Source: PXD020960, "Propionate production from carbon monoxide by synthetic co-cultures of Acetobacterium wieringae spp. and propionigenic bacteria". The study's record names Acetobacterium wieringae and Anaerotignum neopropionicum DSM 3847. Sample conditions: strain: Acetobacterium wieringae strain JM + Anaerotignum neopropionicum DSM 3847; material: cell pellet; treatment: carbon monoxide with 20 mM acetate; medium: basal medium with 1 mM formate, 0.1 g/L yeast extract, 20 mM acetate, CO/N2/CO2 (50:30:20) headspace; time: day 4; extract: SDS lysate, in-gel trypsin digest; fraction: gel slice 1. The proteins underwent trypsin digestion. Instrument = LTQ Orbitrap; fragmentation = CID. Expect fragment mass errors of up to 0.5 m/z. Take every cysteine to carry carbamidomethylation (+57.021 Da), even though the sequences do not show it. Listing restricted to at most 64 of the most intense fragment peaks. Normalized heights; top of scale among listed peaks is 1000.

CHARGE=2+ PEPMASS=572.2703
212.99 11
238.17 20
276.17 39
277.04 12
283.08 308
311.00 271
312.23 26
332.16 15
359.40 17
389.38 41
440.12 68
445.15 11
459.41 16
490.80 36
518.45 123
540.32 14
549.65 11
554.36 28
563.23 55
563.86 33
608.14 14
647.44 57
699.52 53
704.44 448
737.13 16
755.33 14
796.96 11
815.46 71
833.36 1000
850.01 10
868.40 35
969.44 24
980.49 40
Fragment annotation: 276.17: y2+ | 283.08: a2+ | 311.00: b2+ | 389.38: y3+ | 440.12: b3+ | 490.80: y8++ | 518.45: y4+ | 563.23: parent-H2O++ | 647.44: y5+ | 704.44: y6+ | 755.33: b6+ | 815.46: y7-H2O+ | 833.36: y7+ | 868.40: b7+ | 969.44: b8+ | 980.49: y8+
Likeliest peptide: YFEGEELTR - 0.99
Mods: none
Intensity explained: 89%
Bonds covered: 8 of 8
Order taken from the database: none